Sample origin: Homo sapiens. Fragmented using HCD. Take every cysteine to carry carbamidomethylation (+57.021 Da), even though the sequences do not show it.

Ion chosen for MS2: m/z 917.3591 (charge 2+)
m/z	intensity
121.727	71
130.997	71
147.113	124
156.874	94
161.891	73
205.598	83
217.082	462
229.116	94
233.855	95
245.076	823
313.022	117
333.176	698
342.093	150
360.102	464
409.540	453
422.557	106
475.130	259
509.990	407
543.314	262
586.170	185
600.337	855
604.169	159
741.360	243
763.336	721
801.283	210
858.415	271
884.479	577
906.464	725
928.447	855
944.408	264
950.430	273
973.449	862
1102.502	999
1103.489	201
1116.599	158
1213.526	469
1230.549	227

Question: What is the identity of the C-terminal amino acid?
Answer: Lysine (K)

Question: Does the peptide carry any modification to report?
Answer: No modifications to list.

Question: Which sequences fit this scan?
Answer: DEDDEQEDEEGPLGEK
Reliability: 0.99

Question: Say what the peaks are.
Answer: 147.113 [y1], 217.082 [a2], 245.076 [b2], 333.176 [y3], 342.093 [b3-H2O], 360.102 [b3], 475.130 [b4], 543.314 [y5], 586.170 [b5-H2O], 600.337 [y6], 604.169 [b5], 858.415 [y8], 973.449 [y9], 1102.502 [y10], 1213.526 [y11-NH3], 1230.549 [y11]

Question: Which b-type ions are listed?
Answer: b2, b3, b4 and b5.

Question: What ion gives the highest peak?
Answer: At m/z 1102.502 the ion is y10, which denotes the last 10 residues (EDEEGPLGEK), charge 1+.

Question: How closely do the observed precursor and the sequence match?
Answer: Theory gives m/z 917.3609; the error is then -1.9 ppm.

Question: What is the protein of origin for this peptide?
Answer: Chondroitin sulfate N-acetylgalactosaminyltransferase 2 (CSGALNACT2, Q8N6G5), residues 195 to 210.